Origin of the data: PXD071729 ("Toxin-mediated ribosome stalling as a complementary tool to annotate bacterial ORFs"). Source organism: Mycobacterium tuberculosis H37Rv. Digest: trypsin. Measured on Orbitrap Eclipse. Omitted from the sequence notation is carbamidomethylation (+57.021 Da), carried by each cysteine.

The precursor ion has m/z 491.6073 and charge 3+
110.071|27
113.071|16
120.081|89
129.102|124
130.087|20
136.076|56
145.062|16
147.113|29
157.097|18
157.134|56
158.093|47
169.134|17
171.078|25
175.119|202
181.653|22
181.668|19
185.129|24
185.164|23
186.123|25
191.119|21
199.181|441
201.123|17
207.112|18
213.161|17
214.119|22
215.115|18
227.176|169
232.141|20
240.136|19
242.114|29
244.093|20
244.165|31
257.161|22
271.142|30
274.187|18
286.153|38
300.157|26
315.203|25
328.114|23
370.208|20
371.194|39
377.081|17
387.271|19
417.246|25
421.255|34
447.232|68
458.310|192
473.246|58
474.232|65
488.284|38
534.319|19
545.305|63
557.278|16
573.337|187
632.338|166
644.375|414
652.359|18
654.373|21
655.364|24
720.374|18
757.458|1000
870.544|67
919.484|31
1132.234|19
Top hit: GVNVLASTVSGAIER
Confidence: confident
Not ruled out: nothing close
Modifications: none | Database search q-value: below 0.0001 | Source protein: Mycobacterial cidal antitoxin MbcA (mbcA, P9WLP7) | Protein positions: 2-16 | Observed mass: 1471.800 Da | Residues the ladder does not order: G1-V2, L5-A6, S7-V9, I13-E14
Fragment annotation: 175.119 (y1), 632.338 (y6), 129.102 (a2), 545.305 (y5), 158.093 (y1-NH3), 488.284 (y4), 286.153 (y2-H2O), 919.484 (y9), 271.142 (b3), 417.246 (y3), 370.208 (b4), 157.097 (b2)
Another precursor seems to contribute: LILADAIVR (2+), giving 227.176 (b2), 274.187 (y2), 387.271 (y3), 458.310 (y4), 573.337 (y5), 644.375 (y6), 757.458 (y7), 870.544 (y8)